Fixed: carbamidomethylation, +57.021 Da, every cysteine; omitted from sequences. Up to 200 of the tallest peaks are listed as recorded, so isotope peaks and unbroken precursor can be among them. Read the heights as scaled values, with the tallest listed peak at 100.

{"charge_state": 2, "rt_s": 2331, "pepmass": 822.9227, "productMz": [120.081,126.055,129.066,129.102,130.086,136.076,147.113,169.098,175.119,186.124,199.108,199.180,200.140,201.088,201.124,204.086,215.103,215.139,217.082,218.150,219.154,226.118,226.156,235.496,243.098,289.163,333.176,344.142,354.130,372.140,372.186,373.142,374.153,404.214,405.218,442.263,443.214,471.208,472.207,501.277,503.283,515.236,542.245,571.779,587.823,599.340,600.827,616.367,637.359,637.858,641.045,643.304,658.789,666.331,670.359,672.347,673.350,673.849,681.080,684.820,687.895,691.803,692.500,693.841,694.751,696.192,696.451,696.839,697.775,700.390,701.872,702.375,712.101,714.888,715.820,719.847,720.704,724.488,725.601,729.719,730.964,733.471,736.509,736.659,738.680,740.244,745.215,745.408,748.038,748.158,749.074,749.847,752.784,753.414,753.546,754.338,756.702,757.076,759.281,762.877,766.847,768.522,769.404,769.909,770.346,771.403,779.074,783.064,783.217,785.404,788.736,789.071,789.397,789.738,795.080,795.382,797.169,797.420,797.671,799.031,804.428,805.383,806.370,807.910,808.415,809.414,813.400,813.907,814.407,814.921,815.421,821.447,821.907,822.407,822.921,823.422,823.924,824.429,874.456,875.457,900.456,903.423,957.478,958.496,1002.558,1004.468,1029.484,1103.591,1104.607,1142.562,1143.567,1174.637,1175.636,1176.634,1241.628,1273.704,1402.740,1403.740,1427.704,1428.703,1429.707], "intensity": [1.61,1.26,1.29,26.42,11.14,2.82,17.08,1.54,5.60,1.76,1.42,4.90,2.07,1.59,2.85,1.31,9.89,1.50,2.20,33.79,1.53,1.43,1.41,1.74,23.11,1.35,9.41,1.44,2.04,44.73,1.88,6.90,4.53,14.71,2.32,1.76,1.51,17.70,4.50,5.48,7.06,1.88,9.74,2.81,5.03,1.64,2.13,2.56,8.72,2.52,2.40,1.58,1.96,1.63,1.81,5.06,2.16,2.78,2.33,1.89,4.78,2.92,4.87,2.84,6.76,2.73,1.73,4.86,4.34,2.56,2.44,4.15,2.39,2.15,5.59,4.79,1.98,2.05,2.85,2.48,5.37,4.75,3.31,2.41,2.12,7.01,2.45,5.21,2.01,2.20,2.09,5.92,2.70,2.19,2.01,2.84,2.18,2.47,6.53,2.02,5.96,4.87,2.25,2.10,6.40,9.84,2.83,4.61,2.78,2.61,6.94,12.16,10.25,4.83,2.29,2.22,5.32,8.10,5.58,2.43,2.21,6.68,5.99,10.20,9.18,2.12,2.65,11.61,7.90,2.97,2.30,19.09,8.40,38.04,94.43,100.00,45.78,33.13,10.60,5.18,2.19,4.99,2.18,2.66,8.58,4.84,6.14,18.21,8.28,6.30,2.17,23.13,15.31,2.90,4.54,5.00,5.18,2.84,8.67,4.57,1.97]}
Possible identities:
1. [+26.0157]-SEEVATKEELVADAK | strong, 85%
2. other | very weak, 15%
Modified residues: an acetaldehyde adduct on the N-terminus | Mass error: +3.3 ppm | Bond coverage: 13 of 14 | Neutral mass: 1643.831 Da | Stretches of unproven order: S1-E2
Fragment assignments:
129.102  y1-H2O
130.086  y1-NH3
147.113  y1
200.140  y2-H2O
201.124  y2-NH3
215.103  a2
218.150  y2
219.154  y2 13C
243.098  b2
333.176  y3
344.142  a3
354.130  b3-H2O
372.140  b3
373.142  b3 13C
404.214  y4
405.218  y4 13C
443.214  a4
471.208  b4
472.207  b4 13C
503.283  y5
515.236  b9²⁺
542.245  b5
571.779  b10²⁺
587.823  y11²⁺
599.340  y6-NH3
616.367  y6
637.359  y12²⁺
637.858  y12²⁺ 13C
643.304  b6
701.872  y13²⁺
702.375  y13²⁺ 13C
745.408  y7
813.907  precursor-H2O²⁺
814.407  precursor-H2O²⁺ 13C
822.921  precursor²⁺
823.422  precursor²⁺ 13C
823.924  precursor²⁺ 13C2
824.429  precursor²⁺ 13C3
874.456  y8
875.457  y8 13C
1002.558  y9
1029.484  b9
1103.591  y10
1142.562  b10
1143.567  b10 13C
1174.637  y11
1175.636  y11 13C
1176.634  y11 13C2
1241.628  b11
1273.704  y12
1402.740  y13
1403.740  y13 13C
1427.704  b13
1428.703  b13 13C
1429.707  b13 13C2

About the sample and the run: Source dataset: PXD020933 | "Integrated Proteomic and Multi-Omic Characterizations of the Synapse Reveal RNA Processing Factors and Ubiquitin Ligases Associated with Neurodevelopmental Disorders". Species listed for the study: Homo sapiens and Mus musculus. Sample details: strain: hiPSC-derived induced neurons; material: induced neurons; time: 3 weeks; extract: postsynaptic density fraction. Digestion was done with trypsin. Spectra from Q Exactive, fragmentation method HCD.